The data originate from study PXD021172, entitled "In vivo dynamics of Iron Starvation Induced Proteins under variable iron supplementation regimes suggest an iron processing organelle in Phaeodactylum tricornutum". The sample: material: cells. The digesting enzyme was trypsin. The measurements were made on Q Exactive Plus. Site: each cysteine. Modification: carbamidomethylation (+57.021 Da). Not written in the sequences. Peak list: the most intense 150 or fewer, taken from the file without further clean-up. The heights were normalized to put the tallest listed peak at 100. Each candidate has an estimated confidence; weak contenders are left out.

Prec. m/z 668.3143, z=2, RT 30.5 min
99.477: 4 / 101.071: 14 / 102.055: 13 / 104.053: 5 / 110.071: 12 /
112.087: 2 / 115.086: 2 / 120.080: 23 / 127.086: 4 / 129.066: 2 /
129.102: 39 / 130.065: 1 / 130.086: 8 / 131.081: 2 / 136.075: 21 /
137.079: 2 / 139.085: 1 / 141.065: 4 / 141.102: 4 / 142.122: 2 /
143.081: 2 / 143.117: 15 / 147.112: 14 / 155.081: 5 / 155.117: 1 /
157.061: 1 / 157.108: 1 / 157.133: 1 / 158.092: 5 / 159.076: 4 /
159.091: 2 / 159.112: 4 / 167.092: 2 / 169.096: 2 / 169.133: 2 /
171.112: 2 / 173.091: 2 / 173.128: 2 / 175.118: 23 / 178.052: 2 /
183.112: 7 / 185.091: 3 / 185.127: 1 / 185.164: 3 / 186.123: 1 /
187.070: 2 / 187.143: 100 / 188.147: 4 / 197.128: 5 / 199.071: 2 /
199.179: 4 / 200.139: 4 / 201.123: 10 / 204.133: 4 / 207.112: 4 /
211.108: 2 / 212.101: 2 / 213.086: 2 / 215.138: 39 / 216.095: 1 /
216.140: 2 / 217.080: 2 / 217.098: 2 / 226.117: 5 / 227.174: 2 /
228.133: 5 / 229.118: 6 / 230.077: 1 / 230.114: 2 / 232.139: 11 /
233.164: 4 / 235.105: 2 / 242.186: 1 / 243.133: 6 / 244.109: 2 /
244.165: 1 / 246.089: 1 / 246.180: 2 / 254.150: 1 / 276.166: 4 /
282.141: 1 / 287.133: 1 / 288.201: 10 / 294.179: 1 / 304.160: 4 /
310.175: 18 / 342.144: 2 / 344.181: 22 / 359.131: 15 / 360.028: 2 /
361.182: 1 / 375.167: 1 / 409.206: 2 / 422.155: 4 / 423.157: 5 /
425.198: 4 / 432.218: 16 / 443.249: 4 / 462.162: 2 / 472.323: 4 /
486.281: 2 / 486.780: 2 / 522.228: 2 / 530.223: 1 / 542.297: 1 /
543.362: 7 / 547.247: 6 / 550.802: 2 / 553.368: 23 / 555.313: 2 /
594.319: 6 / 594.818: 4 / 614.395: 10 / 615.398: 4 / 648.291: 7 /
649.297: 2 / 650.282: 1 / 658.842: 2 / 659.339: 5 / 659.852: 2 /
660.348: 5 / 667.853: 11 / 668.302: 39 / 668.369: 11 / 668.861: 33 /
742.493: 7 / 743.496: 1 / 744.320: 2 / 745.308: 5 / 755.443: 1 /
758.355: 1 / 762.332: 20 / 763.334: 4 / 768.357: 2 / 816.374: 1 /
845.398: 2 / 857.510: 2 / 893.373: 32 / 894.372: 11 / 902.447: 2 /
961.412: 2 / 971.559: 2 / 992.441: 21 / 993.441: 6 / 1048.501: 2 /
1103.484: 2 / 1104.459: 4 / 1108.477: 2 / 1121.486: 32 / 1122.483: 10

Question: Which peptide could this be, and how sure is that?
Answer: TIEVMNTDAEGR, 0.99

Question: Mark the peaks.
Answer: 175.118: y1, 232.139: y2, 361.182: y3, 432.218: y4, 547.247: y5, 648.291: y6, 762.332: y7, 893.373: y8, 992.441: y9, 1121.486: y10, 215.138: b2, 344.181: b3, 443.249: b4, 157.108: y1-H2O, 158.092: y1-NH3, 530.223: y5-NH3, 744.320: y7-H2O, 745.308: y7-NH3, 1103.484: y10-H2O, 1104.459: y10-NH3, 197.128: b2-H2O, 187.143: a2, 159.076: DA-CO internal, 187.070: DA internal, 199.071: TD-H2O internal, 201.123: EV-CO internal, 211.108: EV-H2O internal, 216.095: NT internal, 217.080: TD internal, 229.118: EV internal, 243.133: IE internal, 246.089: MN internal, 462.162: MNTD internal, 102.055: E immonium, 104.053: M immonium, 112.087: R-NH3 immonium, 188.147: a2 M+1, 216.140: b2 M+1, 649.297: y6 M+1, 763.334: y7 M+1, 894.372: y8 M+1, 993.441: y9 M+1, 1122.483: y10 M+1

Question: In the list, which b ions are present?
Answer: b2, b3 and b4.